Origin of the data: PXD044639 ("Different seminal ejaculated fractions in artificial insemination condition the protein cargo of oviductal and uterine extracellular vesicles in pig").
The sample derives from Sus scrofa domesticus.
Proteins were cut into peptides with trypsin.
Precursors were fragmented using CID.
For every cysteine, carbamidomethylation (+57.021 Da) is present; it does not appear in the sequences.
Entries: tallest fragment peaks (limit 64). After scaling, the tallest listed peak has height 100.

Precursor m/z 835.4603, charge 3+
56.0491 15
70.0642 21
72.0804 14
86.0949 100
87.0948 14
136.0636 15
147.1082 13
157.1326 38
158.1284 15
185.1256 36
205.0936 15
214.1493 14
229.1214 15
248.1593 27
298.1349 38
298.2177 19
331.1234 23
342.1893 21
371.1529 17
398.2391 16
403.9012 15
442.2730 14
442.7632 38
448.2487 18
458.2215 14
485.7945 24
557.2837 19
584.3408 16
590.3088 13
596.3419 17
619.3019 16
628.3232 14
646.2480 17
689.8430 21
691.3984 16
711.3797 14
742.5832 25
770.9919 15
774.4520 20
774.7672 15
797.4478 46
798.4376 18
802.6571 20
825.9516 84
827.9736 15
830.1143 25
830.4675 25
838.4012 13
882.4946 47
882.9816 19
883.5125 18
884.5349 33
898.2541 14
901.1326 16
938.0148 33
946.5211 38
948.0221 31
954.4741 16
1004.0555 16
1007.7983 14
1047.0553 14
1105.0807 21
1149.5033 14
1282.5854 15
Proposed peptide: ALLDSLQLGPDTLTIHLINEVTK
Confidence: 90%
Next best: none close
Modifications: none
Precursor error: -12.2 ppm
Matched intensity: 39%
Backbone bonds with an ion: 10 of 22
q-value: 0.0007
Peak identities:
70.0642  immonium P
72.0804  immonium V
86.0949  immonium L/I
157.1326  a2
185.1256  b2
248.1593  y2
298.2177  b3
371.1529  internal-GPDT
584.3408  y10++
590.3088  y5
691.3984  y12++
797.4478  y14++
825.9516  y15++
882.4946  y16++
938.0148  y17-NH3++
946.5211  y17++